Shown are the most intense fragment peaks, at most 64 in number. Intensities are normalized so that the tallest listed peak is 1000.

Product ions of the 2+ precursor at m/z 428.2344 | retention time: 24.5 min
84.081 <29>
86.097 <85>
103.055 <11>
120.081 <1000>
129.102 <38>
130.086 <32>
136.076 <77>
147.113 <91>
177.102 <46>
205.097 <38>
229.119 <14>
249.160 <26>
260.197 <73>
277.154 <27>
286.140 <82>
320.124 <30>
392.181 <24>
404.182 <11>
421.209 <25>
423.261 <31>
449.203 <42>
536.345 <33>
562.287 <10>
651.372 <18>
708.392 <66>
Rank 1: FGDLYIK (99%)
PTMs: none; Elemental formula: C42H62N8O11; Error: +0.5 ppm; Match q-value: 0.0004; Protein: DnaJ protein, putative (PF3D7_0629200, C6KTC7); Residues: 353-359; Organism: Plasmodium falciparum; Precursor neutral mass: 854.454 Da; Order taken from the database: none
What each peak is: y1 at 147.113, y2 at 260.197, y3 at 423.261, y4 at 536.345, y5 at 651.372, y6 at 708.392, b2 at 205.097, b3 at 320.124, y1-H2O at 129.102, y1-NH3 at 130.086, a2 at 177.102, int. DL at 229.119, int. LY-CO at 249.160, int. LY at 277.154, int. GDL at 286.140, int. DLY at 392.181, int. GDLY at 449.203, Imm-K-NH3 at 84.081, Imm-L/I at 86.097, Imm-F at 120.081, Imm-Y at 136.076

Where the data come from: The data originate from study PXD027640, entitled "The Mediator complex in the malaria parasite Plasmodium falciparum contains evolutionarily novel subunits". The biological source of the sample is Plasmodium falciparum 3D7. Sample conditions: strain: 3D7; genotype: PfMed31 HA-tagged; treatment: bait: PfMed31-HA. Digestion enzyme: trypsin. The peptides were measured on Q Exactive.